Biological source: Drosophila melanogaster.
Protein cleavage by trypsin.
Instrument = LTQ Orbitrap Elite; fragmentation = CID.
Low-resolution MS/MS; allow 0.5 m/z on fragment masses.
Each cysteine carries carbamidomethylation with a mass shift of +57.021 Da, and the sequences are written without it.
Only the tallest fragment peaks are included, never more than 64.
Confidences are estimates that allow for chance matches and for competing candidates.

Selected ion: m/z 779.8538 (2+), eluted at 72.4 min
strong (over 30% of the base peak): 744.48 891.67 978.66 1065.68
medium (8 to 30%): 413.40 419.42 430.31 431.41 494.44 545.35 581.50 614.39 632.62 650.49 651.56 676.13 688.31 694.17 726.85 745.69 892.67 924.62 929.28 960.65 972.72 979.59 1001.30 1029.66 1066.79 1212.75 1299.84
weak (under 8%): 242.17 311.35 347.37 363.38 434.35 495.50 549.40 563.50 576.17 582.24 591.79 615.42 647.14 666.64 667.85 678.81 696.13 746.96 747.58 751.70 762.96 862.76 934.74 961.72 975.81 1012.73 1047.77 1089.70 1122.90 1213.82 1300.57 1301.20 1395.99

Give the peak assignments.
[(744.48, "y6"), (891.67, "y7 +F"), (978.66, "y8 +S"), (1065.68, "y9 +S"), (1212.75, "y10 +F"), (1299.84, "y11 +S"), (694.17, "y12^2 +S"), (347.37, "b4"), (1047.77, "y9-18"), (242.17, "b3-18"), (494.44, "y4 or b5"), (581.50, "y5 or b6"), (650.49, "y11^2 or b7-18"), (960.65, "y8-18 or b9-18"), (892.67, "y7 M+1"), (979.59, "y8 M+1"), (1066.79, "y9 M+1"), (1213.82, "y10 M+1")]

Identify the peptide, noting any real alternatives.
DGSSFSSFYSSFIK
Probability: 99%
Alternatives: -